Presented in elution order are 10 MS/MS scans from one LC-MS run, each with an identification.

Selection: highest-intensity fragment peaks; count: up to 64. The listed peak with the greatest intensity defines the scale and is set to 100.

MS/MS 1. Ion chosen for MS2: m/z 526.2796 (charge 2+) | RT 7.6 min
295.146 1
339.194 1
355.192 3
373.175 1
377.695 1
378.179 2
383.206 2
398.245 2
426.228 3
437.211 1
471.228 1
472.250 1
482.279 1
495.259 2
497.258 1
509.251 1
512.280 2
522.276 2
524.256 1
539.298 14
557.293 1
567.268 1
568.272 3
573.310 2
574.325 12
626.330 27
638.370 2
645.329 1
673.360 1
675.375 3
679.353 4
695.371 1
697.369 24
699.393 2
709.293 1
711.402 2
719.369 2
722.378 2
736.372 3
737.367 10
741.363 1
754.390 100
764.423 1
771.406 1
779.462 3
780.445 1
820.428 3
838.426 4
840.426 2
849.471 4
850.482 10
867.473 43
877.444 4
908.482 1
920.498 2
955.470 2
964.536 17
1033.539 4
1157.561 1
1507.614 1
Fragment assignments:
ion	m/z
y3 +AHR	383.206
y4 +V	482.279
y5 +G	539.298
y6 +S	626.330
y7 +A	697.369
y8 +G	754.390
y8^2	377.695
y9 +I	867.473
y10 +P	964.536
b4	355.192
b5 +A	426.228
b10	877.444
y2-NH3	295.146
y5-NH3	522.276
y7-H2O	679.353
y8-H2O	736.372
y8-NH3	737.367
y9-H2O	849.471
b6-H2O	495.259
b9-H2O	722.378
int. PIGA	339.194
Proposed sequence: SPIGASGVAHR
Posterior probability: 0.99
Alternatives: none

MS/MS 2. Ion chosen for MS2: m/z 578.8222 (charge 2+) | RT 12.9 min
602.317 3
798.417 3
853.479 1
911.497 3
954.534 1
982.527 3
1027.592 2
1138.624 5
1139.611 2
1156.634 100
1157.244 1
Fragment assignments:
ion	m/z
y6	602.317
y10	1027.592
b9	853.479
b10 +E	982.527
y8-NH3	798.417
y9-NH3	911.497
a10	954.534
prec	1156.634
Proposed sequence: EVLGRGGLAER
Posterior probability: 0.90
Alternatives: none

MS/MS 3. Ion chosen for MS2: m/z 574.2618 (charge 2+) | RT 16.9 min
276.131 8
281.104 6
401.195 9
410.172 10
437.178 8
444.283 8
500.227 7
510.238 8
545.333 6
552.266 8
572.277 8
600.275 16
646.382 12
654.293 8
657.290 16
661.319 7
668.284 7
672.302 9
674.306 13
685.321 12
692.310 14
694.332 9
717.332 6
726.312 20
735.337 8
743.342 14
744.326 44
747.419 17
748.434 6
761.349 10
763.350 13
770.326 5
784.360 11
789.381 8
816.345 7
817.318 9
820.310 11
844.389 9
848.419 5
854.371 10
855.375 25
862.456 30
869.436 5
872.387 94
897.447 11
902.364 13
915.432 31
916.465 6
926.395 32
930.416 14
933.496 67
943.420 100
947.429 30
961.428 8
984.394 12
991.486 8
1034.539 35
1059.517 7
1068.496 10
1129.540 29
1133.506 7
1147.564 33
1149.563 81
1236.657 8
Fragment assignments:
ion	m/z
y2 +AW	276.131
y7	784.360
y8 +Y	947.429
b5	600.275
b6 +G	657.290
b7 +S	744.326
b8 +Q	872.387
b9 +A	943.420
y6-NH3	668.284
y8-NH3	930.416
b7-H2O	726.312
b8-H2O	854.371
b8-NH3	855.375
b9-NH3	926.395
a5	572.277
a8	844.389
a9	915.432
int. HGSQ	410.172
Proposed sequence: AEYVHGSQAW
Posterior probability: 0.99
Alternatives: none

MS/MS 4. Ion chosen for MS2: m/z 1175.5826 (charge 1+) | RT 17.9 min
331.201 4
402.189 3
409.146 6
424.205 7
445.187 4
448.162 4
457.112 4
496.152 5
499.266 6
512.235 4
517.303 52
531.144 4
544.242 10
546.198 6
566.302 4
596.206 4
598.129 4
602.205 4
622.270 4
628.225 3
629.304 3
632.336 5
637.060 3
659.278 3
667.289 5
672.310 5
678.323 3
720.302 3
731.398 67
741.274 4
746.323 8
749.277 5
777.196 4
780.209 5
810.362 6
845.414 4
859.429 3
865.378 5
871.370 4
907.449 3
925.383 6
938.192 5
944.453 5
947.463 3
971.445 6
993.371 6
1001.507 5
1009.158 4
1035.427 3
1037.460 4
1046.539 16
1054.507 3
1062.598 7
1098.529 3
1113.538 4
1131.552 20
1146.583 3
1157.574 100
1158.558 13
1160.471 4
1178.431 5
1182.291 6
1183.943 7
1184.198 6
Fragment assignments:
ion	m/z
y3 +VGR	331.201
y5 +SV	517.303
y6 +D	632.336
y7 +V	731.398
y9 +TD	947.463
y10 +V	1046.539
b4	445.187
b5 +V	544.242
b6 +D	659.278
b7 +S	746.323
b8 +V	845.414
b9 +V	944.453
b10 +G	1001.507
prec-H2O	1157.574
prec-NH3	1158.558
Proposed sequence: EVTDVDSVVGR
Posterior probability: 0.99
Alternatives: none

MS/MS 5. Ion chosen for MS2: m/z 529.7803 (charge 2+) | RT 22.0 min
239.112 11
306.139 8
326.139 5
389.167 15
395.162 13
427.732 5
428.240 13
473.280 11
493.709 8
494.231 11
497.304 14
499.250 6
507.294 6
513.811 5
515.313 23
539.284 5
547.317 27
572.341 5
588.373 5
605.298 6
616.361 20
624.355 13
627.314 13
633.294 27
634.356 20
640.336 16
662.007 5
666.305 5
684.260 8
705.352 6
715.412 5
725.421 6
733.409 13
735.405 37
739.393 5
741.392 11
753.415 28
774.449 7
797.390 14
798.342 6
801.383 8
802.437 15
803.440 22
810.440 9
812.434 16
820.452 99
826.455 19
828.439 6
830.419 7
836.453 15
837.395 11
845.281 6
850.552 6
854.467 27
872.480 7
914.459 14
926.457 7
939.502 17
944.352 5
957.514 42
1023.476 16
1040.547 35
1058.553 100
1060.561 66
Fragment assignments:
ion	m/z
y2 +TW	306.139
y4 +KL	547.317
y6 +SV	733.409
y7 +S	820.452
y8 +H	957.514
b2 +TH	239.112
b3 +S	326.139
b6 +SVK	640.336
b7 +L	753.415
b8 +T	854.467
b8^2	427.732
y6-H2O	715.412
y7-H2O	802.437
y7-NH3	803.440
y8-H2O	939.502
b4-H2O	395.162
b5-H2O	494.231
b7-H2O	735.405
b8-H2O	836.453
a7	725.421
prec	1058.553
Proposed sequence: THSSVKLTW
Posterior probability: 0.99
Alternatives: none

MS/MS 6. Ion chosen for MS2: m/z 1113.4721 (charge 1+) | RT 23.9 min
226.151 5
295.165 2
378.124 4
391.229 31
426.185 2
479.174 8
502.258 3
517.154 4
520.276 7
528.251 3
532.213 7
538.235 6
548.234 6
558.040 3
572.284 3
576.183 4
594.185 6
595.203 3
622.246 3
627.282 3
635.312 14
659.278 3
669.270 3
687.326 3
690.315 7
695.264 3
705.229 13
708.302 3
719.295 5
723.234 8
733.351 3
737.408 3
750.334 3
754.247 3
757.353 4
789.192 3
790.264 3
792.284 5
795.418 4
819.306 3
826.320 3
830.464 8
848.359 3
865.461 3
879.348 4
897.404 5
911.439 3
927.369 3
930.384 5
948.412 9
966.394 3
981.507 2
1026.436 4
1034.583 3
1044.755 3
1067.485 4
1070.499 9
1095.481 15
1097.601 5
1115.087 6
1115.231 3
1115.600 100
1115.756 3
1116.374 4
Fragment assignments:
ion	m/z
y3 +PKF	391.229
y4 +E	520.276
y5 +D	635.312
y6 +D	750.334
y7 +F	897.404
y8 +E	1026.436
b4	479.174
b5 +D	594.185
b6 +E	723.234
b8 +PK	948.412
y4-H2O	502.258
b5-H2O	576.183
b6-H2O	705.229
b8-H2O	930.384
prec-H2O	1095.481
int. FDD	378.124
Proposed sequence: SEFDDEPKF
Posterior probability: 0.99
Alternatives: none

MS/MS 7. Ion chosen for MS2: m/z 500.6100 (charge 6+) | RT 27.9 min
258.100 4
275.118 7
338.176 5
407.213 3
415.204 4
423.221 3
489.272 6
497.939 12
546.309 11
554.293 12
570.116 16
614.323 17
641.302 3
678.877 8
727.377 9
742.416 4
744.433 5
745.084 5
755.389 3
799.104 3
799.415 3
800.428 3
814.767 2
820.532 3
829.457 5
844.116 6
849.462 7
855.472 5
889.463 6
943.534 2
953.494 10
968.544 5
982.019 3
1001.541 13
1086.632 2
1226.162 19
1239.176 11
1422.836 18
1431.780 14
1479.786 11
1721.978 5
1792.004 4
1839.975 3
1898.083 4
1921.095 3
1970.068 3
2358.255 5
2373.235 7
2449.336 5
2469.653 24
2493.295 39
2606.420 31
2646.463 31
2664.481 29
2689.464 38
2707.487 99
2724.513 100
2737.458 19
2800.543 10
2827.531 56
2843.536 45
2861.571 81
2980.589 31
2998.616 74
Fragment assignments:
ion	m/z
y2 +YR	338.176
y5 +LHR	744.433
y8 +TLQ	1086.632
y10^2 +RN	678.877
y22	2724.513
y23 +H	2861.571
b2 +HH	275.118
b4 +TI	489.272
y4-NH3	614.323
y5-NH3	727.377
y6-NH3	855.472
y7-NH3	968.544
y20-NH3	2493.295
y21-NH3	2606.420
y22-NH3	2707.487
y23-H2O	2843.536
y23-NH3^2	1422.836
b8-NH3^2	415.204
prec	2998.616
Proposed sequence: HHTIGGSRRAAWRRRNTLQLHRYR
Posterior probability: 0.90
Alternatives: none

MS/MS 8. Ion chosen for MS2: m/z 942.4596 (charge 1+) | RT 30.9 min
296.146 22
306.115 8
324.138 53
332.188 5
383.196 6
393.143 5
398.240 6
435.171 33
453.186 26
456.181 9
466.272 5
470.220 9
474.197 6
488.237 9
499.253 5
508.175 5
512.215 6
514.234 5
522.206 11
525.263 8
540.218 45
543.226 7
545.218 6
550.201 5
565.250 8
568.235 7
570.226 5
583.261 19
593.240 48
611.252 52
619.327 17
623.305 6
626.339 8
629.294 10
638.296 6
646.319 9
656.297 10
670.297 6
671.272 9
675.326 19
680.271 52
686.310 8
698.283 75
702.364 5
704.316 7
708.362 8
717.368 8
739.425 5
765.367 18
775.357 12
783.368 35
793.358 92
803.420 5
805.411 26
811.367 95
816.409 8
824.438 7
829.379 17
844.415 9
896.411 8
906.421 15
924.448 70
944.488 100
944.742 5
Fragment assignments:
ion	m/z
y6	619.327
y7 +W	805.411
b2 +HW	324.138
b3 +E	453.186
b4 +S	540.218
b5 +A	611.252
b6 +S	698.283
b7 +L	811.367
b4-H2O	522.206
b5-H2O	593.240
b6-H2O	680.271
b7-H2O	793.358
a2	296.146
a4	512.215
a5	583.261
a6	670.297
a7	783.368
prec-H2O	924.448
int. WESA	474.197
Proposed sequence: HWESASLL
Posterior probability: 0.99
Alternatives: none

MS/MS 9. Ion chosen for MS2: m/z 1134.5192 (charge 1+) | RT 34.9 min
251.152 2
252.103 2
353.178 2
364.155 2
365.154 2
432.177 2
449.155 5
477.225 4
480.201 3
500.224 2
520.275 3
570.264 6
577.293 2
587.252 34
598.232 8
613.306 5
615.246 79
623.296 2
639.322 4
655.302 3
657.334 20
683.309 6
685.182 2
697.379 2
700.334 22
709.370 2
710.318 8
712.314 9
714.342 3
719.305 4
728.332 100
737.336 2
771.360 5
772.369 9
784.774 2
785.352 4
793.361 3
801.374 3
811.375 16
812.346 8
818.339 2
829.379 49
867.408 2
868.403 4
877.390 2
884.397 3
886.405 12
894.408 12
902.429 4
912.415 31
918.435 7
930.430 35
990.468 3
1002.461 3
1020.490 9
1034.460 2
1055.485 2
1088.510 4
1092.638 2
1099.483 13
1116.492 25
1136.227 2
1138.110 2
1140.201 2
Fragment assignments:
ion	m/z
y4	520.275
y5 +H	657.334
y6 +N	771.360
y7 +F	918.435
b3 +DTF	364.155
b5 +NH	615.246
b6 +L	728.332
b7 +T	829.379
b8 +T	930.430
y5-H2O	639.322
y8-NH3	1002.461
b5-NH3	598.232
b6-H2O	710.318
b7-H2O	811.375
b7-NH3	812.346
b8-H2O	912.415
a5	587.252
a6	700.334
a7	801.374
a8	902.429
prec-H2O	1116.492
int. HL	251.152
int. NH	252.103
int. TFNH	500.224
Proposed sequence: DTFNHLTTW
Posterior probability: 0.99
Alternatives: none

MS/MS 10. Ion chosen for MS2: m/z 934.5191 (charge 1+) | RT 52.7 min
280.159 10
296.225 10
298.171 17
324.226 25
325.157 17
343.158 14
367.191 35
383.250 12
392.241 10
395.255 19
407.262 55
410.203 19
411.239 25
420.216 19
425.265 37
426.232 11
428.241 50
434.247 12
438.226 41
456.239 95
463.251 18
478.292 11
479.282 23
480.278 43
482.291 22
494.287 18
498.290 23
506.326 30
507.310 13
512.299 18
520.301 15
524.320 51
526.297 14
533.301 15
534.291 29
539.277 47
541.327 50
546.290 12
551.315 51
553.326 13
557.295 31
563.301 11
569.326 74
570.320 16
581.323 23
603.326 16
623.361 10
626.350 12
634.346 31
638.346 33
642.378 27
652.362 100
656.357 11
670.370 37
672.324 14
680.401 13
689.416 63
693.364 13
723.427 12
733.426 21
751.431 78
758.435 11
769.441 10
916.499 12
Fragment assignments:
ion	m/z
y4	479.282
y6 +PL	689.416
b4	343.158
b5 +L	456.239
b6 +I	569.326
b7 +T	670.370
b8 +V	769.441
y7-H2O	758.435
b5-H2O	438.226
b6-H2O	551.315
b7-H2O	652.362
b8-H2O	751.431
a5	428.241
a6	541.327
a7	642.378
prec-H2O	916.499
int. SPL-H2O	280.159
int. SPL	298.171
int. PLI	324.226
int. PLIT	425.265
b6 13C	570.320
Proposed sequence: ASSPLITVF
Posterior probability: 0.99
Alternatives: none

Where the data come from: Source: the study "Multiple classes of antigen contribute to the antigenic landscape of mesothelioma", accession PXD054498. Species of origin: Homo sapiens. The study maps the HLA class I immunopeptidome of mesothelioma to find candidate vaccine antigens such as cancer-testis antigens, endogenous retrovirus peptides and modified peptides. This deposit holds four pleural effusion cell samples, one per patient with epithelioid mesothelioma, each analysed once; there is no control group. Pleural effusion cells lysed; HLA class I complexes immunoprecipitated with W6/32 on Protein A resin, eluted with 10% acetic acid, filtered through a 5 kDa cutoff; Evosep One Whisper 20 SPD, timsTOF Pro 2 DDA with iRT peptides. Recorded for this sample: material: pleural effusion cells; clinical group: epithelioid malignant pleural mesothelioma; extract: HLA class I peptides (W6/32 immunoprecipitation). No protease step here; the peptides were measured undigested. MS instrument: Bruker Daltonics timsTOF series.